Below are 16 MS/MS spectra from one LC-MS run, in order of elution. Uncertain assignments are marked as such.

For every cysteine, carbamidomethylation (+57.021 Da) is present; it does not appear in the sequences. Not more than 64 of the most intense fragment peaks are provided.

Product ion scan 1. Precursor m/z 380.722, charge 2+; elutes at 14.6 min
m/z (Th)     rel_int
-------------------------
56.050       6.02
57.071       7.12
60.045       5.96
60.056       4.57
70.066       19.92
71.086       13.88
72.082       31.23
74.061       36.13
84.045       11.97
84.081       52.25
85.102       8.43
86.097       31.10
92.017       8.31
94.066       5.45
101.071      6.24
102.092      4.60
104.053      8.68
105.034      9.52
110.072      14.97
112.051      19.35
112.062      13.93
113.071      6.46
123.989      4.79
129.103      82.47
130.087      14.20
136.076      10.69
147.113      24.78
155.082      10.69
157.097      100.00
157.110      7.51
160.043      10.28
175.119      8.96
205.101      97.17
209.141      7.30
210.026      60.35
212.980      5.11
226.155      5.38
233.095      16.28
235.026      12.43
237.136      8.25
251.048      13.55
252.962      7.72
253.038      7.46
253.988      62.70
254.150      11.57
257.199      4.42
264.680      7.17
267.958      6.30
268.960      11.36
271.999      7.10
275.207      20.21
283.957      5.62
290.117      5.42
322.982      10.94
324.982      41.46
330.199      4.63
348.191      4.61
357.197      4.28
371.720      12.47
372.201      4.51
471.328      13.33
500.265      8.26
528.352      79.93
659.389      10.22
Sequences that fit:
- TMGPVKK, probability 99%
Peak identities:
70.07  Imm-P
72.08  Imm-V
74.06  a(1)
84.08  Imm-K-NH3
104.05  Imm-M
129.10  y(1)-H2O
130.09  y(1)-NH3
147.11  y(1)
205.10  a(2)
233.10  b(2)
254.15  int(GPV)
257.20  y(2)-H2O
264.68  y(5)++
275.21  y(2)
290.12  b(3)
330.20  y(6)++
371.72  p-H2O++
471.33  y(4)
528.35  y(5)
659.39  y(6)

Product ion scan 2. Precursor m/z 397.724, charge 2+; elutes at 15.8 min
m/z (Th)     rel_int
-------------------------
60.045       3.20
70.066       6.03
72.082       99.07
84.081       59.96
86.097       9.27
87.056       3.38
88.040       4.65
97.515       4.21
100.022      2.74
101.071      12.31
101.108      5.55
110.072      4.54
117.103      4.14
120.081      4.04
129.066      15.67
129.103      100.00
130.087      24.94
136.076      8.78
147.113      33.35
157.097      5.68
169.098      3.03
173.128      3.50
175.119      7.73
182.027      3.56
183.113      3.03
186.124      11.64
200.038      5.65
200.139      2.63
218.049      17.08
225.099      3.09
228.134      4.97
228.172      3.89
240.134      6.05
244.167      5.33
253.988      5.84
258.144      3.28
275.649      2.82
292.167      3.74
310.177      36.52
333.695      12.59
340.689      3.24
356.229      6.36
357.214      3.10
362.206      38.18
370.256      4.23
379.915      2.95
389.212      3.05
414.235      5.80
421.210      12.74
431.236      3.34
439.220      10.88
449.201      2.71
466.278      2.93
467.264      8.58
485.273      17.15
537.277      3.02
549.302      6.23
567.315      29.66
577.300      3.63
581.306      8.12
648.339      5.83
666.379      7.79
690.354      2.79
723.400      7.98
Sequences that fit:
- AGVKEYK, probability 99%
Peak identities:
72.08  Imm-V
84.08  Imm-K-NH3
101.07  a(2)
101.11  Imm-K
129.07  b(2)
129.10  y(1)-H2O
130.09  y(1)-NH3
136.08  Imm-Y
147.11  y(1)
157.10  int(GV)
200.14  a(3)
228.13  b(3)
228.17  int(VK)
240.13  int(KE-H2O)
258.14  int(KE)
275.65  y(4)-NH3++
292.17  y(2)-H2O
310.18  y(2)
333.70  y(5)++
356.23  b(4)
357.21  int(VKE)
362.21  y(6)++
389.21  p-NH3++
414.24  int(GVKE)
421.21  y(3)-H2O
439.22  y(3)
467.26  b(5)-H2O
485.27  b(5)
549.30  y(4)-H2O
567.32  y(4)
648.34  b(6)
666.38  y(5)
723.40  y(6)

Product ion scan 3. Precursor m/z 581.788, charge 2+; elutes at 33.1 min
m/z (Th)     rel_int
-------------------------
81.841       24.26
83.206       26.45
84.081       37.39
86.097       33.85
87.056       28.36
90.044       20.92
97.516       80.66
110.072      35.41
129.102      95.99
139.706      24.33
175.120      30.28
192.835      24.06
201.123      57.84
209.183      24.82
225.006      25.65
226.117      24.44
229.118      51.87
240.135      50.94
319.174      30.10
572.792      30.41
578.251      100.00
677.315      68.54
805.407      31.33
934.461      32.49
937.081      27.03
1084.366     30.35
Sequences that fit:
- DIEKVGSDSGR, probability 99%
Peak identities:
84.08  Imm-K-NH3
86.10  Imm-L/I
175.12  y(1)
201.12  a(2)
229.12  b(2)
319.17  y(3)
572.79  p-H2O++
578.25  y(6)
677.32  y(7)
805.41  y(8)
934.46  y(9)

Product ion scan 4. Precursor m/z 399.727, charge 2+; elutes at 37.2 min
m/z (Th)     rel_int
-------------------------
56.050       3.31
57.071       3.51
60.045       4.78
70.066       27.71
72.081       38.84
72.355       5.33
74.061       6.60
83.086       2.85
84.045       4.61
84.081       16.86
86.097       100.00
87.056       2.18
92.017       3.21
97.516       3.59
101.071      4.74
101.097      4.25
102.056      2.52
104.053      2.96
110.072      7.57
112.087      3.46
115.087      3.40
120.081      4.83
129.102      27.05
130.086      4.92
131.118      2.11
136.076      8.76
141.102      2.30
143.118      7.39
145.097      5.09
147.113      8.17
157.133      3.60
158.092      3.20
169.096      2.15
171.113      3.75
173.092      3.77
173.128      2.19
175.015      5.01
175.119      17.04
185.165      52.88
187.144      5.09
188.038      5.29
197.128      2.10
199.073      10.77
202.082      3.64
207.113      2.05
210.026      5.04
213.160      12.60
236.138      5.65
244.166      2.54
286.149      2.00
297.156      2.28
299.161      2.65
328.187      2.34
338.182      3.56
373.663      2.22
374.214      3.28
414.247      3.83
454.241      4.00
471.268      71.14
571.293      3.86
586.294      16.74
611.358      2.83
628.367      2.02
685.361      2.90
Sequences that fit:
- LVDPAQR, probability 99%
Peak identities:
70.07  Imm-P
72.08  Imm-V
84.05  Imm-Q-NH3
86.10  Imm-L/I
101.07  Imm-Q
112.09  Imm-R-NH3
141.10  int(PA-CO)
158.09  y(1)-NH3
169.10  int(PA)
175.12  y(1)
185.17  a(2)
213.16  b(2)
236.14  y(4)++
286.15  y(2)-NH3
297.16  int(PAQ)
328.19  b(3)
374.21  y(3)
454.24  y(4)-NH3
471.27  y(4)
586.29  y(5)
685.36  y(6)

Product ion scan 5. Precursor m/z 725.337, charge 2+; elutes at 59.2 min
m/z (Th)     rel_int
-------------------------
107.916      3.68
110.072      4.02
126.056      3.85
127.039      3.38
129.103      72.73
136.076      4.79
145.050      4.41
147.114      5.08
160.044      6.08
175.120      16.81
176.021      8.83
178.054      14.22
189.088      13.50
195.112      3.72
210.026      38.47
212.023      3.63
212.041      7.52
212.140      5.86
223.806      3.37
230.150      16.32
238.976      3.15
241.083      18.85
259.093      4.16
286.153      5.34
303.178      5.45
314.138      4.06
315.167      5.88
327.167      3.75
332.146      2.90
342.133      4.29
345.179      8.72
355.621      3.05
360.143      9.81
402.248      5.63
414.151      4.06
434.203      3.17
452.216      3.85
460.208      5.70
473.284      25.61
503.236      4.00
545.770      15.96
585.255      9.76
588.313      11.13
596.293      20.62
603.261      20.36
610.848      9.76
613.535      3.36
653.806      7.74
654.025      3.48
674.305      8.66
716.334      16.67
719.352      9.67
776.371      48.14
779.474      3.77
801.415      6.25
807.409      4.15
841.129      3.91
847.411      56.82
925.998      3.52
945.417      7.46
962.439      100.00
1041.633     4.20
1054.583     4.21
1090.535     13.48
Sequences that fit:
- [+42.0106]-TDTKDAGMDAVQR, probability 99%
Peak identities:
175.12  y(1)
212.14  int(TK-H2O)
230.15  int(TK)
241.08  b(2)-H2O
259.09  b(2)
286.15  y(2)-NH3
303.18  y(2)
315.17  int(KDA)
327.17  int(DTK-H2O)
332.15  a(3)
342.13  b(3)-H2O
345.18  int(DTK)
360.14  b(3)
402.25  y(3)
460.21  int(DTKD)
473.28  y(4)
545.77  y(10)++
585.26  b(5)-H2O
588.31  y(5)
596.29  y(11)++
603.26  b(5)
653.81  y(12)++
674.31  b(6)
716.33  p-H2O++
719.35  y(6)
776.37  y(7)
847.41  y(8)
945.42  y(9)-NH3
962.44  y(9)
1090.54  y(10)

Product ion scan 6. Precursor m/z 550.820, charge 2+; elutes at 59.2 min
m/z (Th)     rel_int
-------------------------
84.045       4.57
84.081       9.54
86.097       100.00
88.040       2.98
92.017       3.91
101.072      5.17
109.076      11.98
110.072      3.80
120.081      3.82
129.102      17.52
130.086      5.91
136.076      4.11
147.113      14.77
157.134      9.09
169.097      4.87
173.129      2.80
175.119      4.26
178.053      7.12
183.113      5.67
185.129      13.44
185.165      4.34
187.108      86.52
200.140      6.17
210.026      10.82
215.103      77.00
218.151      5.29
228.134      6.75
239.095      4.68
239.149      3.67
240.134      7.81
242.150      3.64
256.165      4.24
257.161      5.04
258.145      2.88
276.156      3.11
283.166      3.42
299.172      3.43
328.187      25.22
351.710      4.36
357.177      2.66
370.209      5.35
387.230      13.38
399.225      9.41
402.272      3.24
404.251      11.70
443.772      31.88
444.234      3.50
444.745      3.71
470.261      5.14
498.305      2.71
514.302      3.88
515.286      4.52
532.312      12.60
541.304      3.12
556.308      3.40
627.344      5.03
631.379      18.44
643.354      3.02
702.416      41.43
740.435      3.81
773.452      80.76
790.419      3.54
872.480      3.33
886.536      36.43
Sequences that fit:
- DVIAAVQKEK, probability 99%
Peak identities:
84.05  Imm-E-H2O
84.08  Imm-K-NH3
86.10  Imm-L/I
88.04  a(1)
101.07  Imm-Q
129.10  y(1)-H2O
130.09  y(1)-NH3
147.11  y(1)
157.13  int(IA-CO)
185.13  int(IA)
187.11  a(2)
200.14  int(VQ-CO)
215.10  b(2)
228.13  int(VQ)
242.15  int(AAV)
256.17  int(IAA)
257.16  int(QK)
258.15  y(2)-H2O
276.16  y(2)
299.17  int(AVQ)
328.19  b(3)
351.71  y(6)++
370.21  int(AAVQ)
387.23  y(7)++
399.23  b(4)
404.25  y(3)
443.77  y(8)++
470.26  b(5)
514.30  y(4)-H2O
515.29  y(4)-NH3
532.31  y(4)
631.38  y(5)
702.42  y(6)
773.45  y(7)
886.54  y(8)

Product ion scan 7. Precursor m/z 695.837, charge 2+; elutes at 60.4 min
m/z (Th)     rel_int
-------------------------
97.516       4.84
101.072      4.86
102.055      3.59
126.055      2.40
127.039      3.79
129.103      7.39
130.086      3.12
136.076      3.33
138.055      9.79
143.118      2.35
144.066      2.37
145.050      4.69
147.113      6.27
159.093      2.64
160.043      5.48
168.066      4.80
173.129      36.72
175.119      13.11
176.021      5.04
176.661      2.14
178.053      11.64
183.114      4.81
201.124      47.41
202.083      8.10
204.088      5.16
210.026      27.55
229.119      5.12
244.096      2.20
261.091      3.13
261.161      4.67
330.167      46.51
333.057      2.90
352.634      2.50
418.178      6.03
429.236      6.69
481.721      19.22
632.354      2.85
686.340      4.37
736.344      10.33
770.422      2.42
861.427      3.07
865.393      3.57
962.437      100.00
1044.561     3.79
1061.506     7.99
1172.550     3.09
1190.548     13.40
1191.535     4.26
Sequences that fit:
- TVEVPESCSGVAR, probability 99%
Peak identities:
102.06  Imm-E
173.13  a(2)
175.12  y(1)
183.11  b(2)-H2O
201.12  b(2)
229.12  int(VE)
330.17  b(3)
429.24  b(4)
481.72  y(9)++
736.34  y(7)
865.39  y(8)
962.44  y(9)
1061.51  y(10)
1190.55  y(11)

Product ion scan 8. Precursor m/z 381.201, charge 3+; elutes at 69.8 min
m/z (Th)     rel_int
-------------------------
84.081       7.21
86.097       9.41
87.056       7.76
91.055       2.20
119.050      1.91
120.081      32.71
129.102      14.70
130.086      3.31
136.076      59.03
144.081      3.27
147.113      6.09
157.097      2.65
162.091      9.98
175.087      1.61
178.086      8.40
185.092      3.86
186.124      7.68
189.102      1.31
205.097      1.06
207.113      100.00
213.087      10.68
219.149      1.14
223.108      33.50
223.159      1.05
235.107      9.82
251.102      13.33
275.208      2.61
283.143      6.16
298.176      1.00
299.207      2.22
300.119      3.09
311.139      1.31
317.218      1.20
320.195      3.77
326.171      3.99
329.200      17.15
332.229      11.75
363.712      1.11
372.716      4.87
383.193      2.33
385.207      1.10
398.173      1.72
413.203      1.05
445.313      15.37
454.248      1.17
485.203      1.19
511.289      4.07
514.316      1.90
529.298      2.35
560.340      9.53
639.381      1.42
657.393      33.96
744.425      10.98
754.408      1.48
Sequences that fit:
- SFYSPDIGKK, probability 99%
Peak identities:
84.08  Imm-K-NH3
86.10  Imm-L/I
120.08  Imm-F
129.10  y(1)-H2O
130.09  y(1)-NH3
136.08  Imm-Y
147.11  y(1)
157.10  int(SP-CO)
185.09  int(SP)
186.12  int(GK)
207.11  a(2)
213.09  int(PD)
223.11  int(YS-CO)
223.16  y(4)++
235.11  b(2)
251.10  int(YS)
275.21  y(2)
283.14  int(FY-CO)
299.21  int(IGK)
300.12  int(SPD)
311.14  int(FY)
320.20  y(6)-H2O++
326.17  int(PDI)
329.20  y(6)++
332.23  y(3)
363.71  y(7)-H2O++
372.72  y(7)++
383.19  int(PDIG)
398.17  b(3)
413.20  int(SPDI)
445.31  y(4)
454.25  y(8)++
485.20  b(4)
511.29  int(PDIGK)
560.34  y(5)
639.38  y(6)-H2O
657.39  y(6)
744.43  y(7)

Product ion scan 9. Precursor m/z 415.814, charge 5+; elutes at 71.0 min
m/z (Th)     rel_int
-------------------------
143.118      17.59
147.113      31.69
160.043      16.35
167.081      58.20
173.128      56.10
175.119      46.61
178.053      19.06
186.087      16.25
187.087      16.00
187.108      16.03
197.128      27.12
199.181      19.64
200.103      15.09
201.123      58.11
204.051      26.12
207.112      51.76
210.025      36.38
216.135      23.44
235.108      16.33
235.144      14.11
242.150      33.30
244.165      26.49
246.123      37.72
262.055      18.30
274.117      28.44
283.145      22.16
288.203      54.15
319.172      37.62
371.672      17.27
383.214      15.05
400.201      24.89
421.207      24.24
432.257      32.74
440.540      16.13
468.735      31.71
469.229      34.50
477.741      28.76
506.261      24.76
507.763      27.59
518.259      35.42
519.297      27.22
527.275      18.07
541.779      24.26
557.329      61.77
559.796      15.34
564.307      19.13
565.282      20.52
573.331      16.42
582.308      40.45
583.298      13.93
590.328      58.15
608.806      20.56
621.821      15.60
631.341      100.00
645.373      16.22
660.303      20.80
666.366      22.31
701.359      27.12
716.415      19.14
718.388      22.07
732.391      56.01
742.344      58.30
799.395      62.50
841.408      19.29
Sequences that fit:
- AQDVKQYDISKPHDTTTK, probability 90%
Peak identities:
147.11  y(1)
200.10  b(2)
283.15  y(5)++
400.20  y(7)++
507.76  y(9)++
564.31  y(10)++
565.28  y(5)
621.82  y(11)++
799.40  y(7)

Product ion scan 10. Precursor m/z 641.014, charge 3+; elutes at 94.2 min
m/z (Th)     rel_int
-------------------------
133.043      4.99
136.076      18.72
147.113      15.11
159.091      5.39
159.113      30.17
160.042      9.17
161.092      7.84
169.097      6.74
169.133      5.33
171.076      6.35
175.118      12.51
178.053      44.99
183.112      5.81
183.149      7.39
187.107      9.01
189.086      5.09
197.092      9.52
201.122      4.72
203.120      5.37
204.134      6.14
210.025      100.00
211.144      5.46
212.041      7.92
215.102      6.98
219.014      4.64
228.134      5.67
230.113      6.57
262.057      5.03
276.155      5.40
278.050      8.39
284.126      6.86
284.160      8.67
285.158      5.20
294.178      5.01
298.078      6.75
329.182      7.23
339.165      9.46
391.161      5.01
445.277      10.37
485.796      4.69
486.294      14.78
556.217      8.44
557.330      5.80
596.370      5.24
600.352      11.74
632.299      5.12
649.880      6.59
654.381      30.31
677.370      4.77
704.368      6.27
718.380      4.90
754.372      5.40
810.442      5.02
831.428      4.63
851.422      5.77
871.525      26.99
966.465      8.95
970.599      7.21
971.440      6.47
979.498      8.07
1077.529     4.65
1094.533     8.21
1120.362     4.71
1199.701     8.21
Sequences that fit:
- [+42.0106]-ATSGTYVTQVPLKGTVEK, probability 90%
Peak identities:
136.08  Imm-Y
147.11  y(1)
187.11  a(2)
197.09  b(2)-H2O
215.10  b(2)
276.16  y(2)
284.13  b(3)-H2O
329.18  int(VTQ)
485.80  y(9)++
600.35  y(11)++
649.88  y(12)++
871.53  y(8)
970.60  y(9)
1199.70  y(11)

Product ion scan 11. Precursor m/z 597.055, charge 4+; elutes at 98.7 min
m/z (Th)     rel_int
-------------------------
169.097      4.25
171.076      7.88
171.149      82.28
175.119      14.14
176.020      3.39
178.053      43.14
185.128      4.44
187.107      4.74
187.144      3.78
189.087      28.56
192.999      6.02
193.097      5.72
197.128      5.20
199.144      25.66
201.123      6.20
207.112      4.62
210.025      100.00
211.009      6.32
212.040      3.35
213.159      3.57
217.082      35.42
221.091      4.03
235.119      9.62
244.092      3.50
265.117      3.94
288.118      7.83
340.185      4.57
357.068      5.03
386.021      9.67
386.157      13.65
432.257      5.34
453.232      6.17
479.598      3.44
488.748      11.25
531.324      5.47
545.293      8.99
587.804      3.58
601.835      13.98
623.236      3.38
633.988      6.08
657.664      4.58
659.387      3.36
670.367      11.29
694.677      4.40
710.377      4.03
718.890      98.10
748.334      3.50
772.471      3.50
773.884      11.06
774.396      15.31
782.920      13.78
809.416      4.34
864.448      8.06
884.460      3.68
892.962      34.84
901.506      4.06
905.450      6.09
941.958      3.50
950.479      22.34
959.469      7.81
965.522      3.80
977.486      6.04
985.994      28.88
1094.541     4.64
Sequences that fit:
- VVSEADGYQPHLIAPEQGYRR, probability 99%
Peak identities:
169.10  int(AP)
171.15  a(2)
175.12  y(1)
185.13  int(IA)
187.11  int(VS)
189.09  int(SE-CO)
193.10  int(GY-CO)
199.14  b(2)
217.08  int(SE)
221.09  int(GY)
235.12  int(PH)
244.09  int(ADG)
288.12  int(SEA)
340.19  y(5)++
453.23  y(7)++
479.60  y(12)+++
488.75  y(8)++
545.29  y(9)++
601.84  y(10)++
633.99  y(16)+++
657.66  y(17)+++
670.37  y(11)++
710.38  y(12)-NH3++
718.89  y(12)++
782.92  y(13)++
864.45  y(14)++
892.96  y(15)++
905.45  y(7)
941.96  y(16)-NH3++
950.48  y(16)++
959.47  y(8)-NH3
977.49  y(17)-NH3++
985.99  y(17)++

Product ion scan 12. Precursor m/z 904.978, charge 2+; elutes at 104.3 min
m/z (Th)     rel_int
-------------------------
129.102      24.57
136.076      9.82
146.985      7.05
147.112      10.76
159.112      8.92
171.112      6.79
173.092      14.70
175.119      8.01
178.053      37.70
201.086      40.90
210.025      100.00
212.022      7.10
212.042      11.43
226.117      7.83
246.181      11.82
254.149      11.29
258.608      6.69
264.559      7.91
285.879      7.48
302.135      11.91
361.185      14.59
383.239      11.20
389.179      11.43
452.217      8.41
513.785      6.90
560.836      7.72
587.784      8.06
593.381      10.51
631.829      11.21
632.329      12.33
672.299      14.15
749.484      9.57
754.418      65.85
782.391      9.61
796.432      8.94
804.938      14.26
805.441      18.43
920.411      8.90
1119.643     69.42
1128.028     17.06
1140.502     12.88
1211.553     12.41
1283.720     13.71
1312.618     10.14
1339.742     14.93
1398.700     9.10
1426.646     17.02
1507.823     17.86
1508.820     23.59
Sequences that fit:
- AETPAGYPCIRPIHVK, probability 99%
Peak identities:
129.10  y(1)-H2O
136.08  Imm-Y
147.11  y(1)
173.09  a(2)
201.09  b(2)
226.12  int(PAG)
246.18  y(2)
302.14  b(3)
383.24  y(3)
389.18  int(PAGY)
452.22  b(5)-H2O
593.38  y(5)
672.30  b(7)-H2O
749.48  y(6)
754.42  y(13)++
782.39  b(14)++
796.43  y(14)-NH3++
804.94  y(14)++
805.44  y(14)++ M+1
1119.64  y(9)
1339.74  y(11)
1507.82  y(13)
1508.82  y(13) M+1

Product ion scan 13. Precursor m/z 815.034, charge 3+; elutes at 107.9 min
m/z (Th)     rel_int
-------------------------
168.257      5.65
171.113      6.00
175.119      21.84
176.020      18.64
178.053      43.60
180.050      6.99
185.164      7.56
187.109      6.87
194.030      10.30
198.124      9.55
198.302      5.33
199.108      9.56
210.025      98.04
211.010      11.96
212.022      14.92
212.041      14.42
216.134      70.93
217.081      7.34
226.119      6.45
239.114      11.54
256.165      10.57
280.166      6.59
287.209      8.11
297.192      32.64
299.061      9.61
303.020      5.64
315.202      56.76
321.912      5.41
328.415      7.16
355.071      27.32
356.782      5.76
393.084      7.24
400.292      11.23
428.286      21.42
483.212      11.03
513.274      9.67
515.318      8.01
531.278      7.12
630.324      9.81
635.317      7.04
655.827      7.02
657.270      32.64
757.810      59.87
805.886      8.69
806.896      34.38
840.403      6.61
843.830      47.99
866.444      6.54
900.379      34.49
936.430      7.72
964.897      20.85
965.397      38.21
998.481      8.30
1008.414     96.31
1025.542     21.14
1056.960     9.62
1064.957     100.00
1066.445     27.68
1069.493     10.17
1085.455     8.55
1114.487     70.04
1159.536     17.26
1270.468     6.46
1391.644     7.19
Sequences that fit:
- SKVISELGDSAFEDQCGRCER, probability 90%
Peak identities:
171.11  int(LG)
175.12  y(1)
198.12  b(2)-H2O
199.11  b(2)-NH3
216.13  b(2)
217.08  int(SE)
287.21  a(3)
297.19  b(3)-H2O
315.20  b(3)
400.29  a(4)
428.29  b(4)
483.21  y(7)++
515.32  b(5)
757.81  y(12)++
843.83  y(14)++
900.38  y(15)++
964.90  y(16)++
965.40  y(7)
1008.41  y(17)++
1064.96  y(18)++
1114.49  y(19)++

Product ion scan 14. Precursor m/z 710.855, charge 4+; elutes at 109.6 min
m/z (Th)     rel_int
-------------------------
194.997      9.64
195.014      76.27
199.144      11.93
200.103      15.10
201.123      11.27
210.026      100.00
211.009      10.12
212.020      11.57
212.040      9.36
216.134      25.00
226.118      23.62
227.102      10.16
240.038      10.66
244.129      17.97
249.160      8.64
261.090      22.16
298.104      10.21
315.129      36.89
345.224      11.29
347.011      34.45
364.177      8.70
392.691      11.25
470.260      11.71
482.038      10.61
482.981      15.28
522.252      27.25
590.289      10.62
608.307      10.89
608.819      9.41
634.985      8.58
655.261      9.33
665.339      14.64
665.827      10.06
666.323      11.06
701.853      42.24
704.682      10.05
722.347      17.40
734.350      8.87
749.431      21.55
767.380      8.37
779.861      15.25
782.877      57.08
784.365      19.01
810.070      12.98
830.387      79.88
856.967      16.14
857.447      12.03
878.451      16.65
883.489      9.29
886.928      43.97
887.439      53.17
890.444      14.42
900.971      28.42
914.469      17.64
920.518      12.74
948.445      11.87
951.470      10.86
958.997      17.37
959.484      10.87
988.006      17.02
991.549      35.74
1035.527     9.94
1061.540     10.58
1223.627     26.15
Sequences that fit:
- AQDVKQYDISKPHDTTTKGHETQGR, probability 90%
Peak identities:
200.10  b(2)
298.10  b(3)-NH3
315.13  b(3)
364.18  y(6)++
392.69  y(7)++
522.25  y(14)+++
590.29  y(5)
608.31  y(11)++
665.83  y(12)++
666.32  y(12)++ M+1
734.35  y(13)++
782.88  y(14)++
784.37  y(7)
890.44  y(16)++
948.45  b(8)
1061.54  b(9)

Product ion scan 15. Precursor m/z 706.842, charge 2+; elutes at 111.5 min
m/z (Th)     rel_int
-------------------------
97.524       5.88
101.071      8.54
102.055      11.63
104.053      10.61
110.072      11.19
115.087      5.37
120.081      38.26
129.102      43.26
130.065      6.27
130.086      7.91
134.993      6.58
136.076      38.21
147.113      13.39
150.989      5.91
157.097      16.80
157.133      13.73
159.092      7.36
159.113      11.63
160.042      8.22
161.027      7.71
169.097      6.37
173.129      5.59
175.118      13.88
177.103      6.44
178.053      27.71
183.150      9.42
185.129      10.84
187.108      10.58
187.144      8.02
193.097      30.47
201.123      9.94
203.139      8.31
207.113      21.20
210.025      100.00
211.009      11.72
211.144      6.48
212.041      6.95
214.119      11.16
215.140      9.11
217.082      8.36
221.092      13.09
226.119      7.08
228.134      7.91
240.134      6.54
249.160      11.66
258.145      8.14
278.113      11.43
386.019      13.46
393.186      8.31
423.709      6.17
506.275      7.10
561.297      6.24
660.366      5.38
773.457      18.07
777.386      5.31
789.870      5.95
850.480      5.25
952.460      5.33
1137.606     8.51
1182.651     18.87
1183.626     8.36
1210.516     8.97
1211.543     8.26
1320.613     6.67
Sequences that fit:
- TPTLHEWSEELA, probability 45%
- KEFGQTCDWIK with an M+1 precursor, probability 15%
Peak identities, taking the likeliest candidate:
102.06  Imm-E
110.07  Imm-H
159.09  Imm-W
185.13  y(2)-H2O
203.14  y(2)
952.46  b(8)
1210.52  b(10)

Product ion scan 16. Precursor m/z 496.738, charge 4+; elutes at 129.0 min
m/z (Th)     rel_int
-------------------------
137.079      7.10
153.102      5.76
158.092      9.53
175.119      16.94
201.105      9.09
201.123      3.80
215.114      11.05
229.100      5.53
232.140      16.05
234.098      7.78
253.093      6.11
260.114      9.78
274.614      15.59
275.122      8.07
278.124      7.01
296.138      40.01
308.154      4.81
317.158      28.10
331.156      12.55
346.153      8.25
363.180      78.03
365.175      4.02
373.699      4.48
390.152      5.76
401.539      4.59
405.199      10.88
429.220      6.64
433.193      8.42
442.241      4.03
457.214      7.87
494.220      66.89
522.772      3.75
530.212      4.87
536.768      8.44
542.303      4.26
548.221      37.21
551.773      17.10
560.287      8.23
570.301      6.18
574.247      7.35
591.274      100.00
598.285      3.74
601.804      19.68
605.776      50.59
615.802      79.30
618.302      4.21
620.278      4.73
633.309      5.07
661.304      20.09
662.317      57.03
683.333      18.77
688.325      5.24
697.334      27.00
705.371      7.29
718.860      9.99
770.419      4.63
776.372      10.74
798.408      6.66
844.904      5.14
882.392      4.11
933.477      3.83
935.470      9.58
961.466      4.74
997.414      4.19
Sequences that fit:
- GTHHDIIGRDQYPMMGR, probability 99%
Peak identities:
158.09  y(1)-NH3
175.12  y(1)
201.11  int(PM-CO)
215.11  y(2)-NH3
229.10  int(PM)
232.14  y(2)
253.09  int(HD)
274.61  b(5)++
275.12  int(HH)
278.12  b(3)-H2O
296.14  b(3)
331.16  b(6)++
346.15  y(3)-NH3
363.18  y(3)
390.15  int(HHD)
405.20  a(4)
433.19  b(4)
442.24  int(IGRD)
457.21  int(GRDQ)
494.22  y(4)
530.21  b(5)-H2O
548.22  b(5)
551.77  b(10)++
574.25  y(5)-NH3
591.27  y(5)
605.78  y(10)++
615.80  b(11)++
633.31  a(6)
661.30  b(6)
662.32  y(11)++
688.33  b(12)-H2O++
697.33  b(12)++
718.86  y(12)++
776.37  y(13)++
844.90  y(14)++
882.39  y(7)
997.41  y(8)

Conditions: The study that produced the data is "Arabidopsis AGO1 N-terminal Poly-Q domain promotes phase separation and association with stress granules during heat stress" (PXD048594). The material is from Arabidopsis thaliana. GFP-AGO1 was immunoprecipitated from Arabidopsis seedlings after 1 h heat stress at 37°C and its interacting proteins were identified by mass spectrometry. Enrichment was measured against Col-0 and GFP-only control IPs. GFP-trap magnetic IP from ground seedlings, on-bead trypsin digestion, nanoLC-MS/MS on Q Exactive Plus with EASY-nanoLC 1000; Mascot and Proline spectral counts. Sample details: material: seedlings, GFP immunoprecipitate. Enzymatic digestion was performed using trypsin. These spectra were measured on Q Exactive Plus.